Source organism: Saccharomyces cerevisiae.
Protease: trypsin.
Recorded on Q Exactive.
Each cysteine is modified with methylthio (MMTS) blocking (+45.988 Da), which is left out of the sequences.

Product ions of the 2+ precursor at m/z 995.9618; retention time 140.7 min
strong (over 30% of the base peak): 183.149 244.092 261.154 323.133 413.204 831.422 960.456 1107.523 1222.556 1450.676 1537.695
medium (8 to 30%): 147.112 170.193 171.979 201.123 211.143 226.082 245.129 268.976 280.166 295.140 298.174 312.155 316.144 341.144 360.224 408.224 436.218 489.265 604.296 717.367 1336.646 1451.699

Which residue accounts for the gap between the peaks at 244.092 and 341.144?
It works out to 97.052, which fits proline (P) (residue mass 97.053).

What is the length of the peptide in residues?
17 residues long.

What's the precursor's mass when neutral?
Multiplying (m/z − 1.00728) by 2 gives a neutral mass of 1989.909 Da.

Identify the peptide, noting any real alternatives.
ENPLSDIDFENLDEVNK (99%)

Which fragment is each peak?
147.11 (y1), 183.15 (int PL-28), 201.12 (int LS), 211.14 (int PL), 226.08 (b2-18), 244.09 (b2), 261.15 (y2), 280.17 (int PLS-18), 298.17 (int PLS), 323.13 (b3-18), 341.14 (b3), 360.22 (y3), 413.20 (int PLSD), 436.22 (b4-18), 489.27 (y4), 604.30 (y5), 717.37 (y6), 831.42 (y7), 960.46 (y8), 1107.52 (y9), 1222.56 (y10), 1450.68 (y12), 1537.70 (y13)

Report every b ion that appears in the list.
b2 and b3.

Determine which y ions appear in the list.
y1, y2, y3, y4, y5, y6, y7, y8, y9, y10, y12 and y13.